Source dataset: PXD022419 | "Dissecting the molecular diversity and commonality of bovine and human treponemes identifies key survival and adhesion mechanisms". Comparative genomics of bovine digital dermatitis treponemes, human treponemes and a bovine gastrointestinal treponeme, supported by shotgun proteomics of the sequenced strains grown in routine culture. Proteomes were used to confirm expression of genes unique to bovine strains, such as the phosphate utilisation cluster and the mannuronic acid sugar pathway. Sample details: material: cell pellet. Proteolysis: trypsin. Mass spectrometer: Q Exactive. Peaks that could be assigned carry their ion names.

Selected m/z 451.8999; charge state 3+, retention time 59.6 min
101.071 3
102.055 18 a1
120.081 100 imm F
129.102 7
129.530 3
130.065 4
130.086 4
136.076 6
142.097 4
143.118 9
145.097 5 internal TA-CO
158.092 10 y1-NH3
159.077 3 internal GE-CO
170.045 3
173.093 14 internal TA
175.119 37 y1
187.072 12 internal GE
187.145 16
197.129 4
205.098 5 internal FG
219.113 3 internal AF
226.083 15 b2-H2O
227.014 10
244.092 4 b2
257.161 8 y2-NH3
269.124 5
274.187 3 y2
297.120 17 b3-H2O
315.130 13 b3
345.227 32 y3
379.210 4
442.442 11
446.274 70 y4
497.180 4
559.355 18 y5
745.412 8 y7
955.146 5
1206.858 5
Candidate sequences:
1) ENAFFGEITAVR: 99%
Calculated mass: 1352.6725 Da
Matched intensity: 79%
Bond coverage: 8 of 11
Source protein: V-type ATP synthase beta chain (atpB, A0A0B7GQB5)
Precursor neutral mass: 1352.678 Da
Order not fixed by the main ion series: E1-N2, G6-E7